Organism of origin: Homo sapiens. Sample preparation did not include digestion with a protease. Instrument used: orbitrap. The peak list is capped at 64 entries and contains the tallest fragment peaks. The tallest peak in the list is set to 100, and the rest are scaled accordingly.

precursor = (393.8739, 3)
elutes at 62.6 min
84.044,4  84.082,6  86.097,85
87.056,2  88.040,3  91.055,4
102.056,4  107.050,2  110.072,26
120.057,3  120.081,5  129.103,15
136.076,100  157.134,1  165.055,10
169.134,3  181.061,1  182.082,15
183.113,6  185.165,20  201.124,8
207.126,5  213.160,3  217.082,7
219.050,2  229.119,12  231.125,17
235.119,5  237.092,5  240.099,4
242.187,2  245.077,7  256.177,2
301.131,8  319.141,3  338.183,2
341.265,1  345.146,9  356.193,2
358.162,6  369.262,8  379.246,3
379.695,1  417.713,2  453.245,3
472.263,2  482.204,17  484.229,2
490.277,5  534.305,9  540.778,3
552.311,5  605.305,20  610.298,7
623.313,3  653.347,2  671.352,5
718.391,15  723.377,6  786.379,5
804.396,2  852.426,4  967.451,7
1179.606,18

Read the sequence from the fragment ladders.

The precursor, m/z 393.8739 with charge state 3+, has neutral mass 1178.600 Da.

y ions read from the C-terminal end; the starting point is water plus a proton (19.018):
y1 182.082: +163.064 = Y
y2 345.146: +163.064 = Y
y3 482.204: +137.058 = H
y4 610.298: +128.094 = K
y5 723.377: +113.079 = L/I
y6 852.426: +129.049 = E
y7 967.451: +115.025 = D
Final y -> MH+: 212.16 = a mass that would fit L/I + V

The steps fix [212.16 Da]DELKHYY, where a mass stands for residues that they leave open. Read L as L or I.

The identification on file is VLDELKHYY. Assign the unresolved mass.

212.16 = VL (calculated 212.152)
The whole peptide comes to 1178.597 Da, against 1178.600 measured.

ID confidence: 99%
Ions assigned:
ion	m/z
E-18 immonium	84.04
K-17 immonium	84.08
L/I immonium	86.10
D immonium	88.04
E immonium	102.06
H immonium	110.07
Y immonium	136.08
y1	182.08
a2	185.17
int. LD-28	201.12
b2	213.16
int. DE-28	217.08
int. LD	229.12
int. LK	242.19
int. DE	245.08
int. HY	301.13
y2	345.15
int. LDE	358.16
int. LKH	379.25
y6-18^2+	417.71
y3	482.20
y7^2+	484.23
y8^2+	540.78
b5-18	552.31
y4	610.30
y5	723.38
y6	852.43
y7	967.45
p	1179.61